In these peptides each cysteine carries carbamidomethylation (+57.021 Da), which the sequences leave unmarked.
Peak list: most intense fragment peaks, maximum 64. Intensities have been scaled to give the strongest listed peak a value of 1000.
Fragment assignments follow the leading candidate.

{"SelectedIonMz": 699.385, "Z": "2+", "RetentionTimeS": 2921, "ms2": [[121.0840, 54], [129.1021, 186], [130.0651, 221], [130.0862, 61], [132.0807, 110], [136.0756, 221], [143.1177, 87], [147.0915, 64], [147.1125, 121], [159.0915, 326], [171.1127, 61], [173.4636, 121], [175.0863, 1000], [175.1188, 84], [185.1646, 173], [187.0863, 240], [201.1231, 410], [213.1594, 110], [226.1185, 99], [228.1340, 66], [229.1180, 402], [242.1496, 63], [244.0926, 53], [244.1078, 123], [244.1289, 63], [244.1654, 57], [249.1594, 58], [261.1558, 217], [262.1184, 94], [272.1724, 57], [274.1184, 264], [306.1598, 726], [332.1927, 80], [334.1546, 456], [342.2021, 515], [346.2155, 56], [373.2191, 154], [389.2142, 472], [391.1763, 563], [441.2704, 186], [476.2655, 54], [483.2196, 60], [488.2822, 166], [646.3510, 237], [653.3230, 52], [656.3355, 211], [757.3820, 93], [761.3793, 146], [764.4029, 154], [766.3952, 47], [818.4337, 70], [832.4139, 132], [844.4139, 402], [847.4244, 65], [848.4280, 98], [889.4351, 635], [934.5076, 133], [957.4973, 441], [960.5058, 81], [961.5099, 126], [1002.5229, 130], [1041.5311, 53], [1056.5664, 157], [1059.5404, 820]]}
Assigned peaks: 175.1188 is y1+; 201.1231 is a2+; 229.1180 is b2+; 272.1724 is y2+; 342.2021 is b3+; 373.2191 is y3+; 441.2704 is b4+; 656.3355 is y6+; 757.3820 is y7+; 844.4139 is y8+; 957.4973 is y9+; 1056.5664 is y10+
Best candidate: DILVISTPADTPR
How sure: almost certain
Intensity explained: 24%
Order not shown by the fragments: D1-I2, P8-D10

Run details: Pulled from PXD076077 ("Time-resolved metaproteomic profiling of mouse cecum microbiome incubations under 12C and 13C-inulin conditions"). The proteins underwent trypsin digestion. Fragmentation by HCD; spectra measured on Orbitrap Fusion.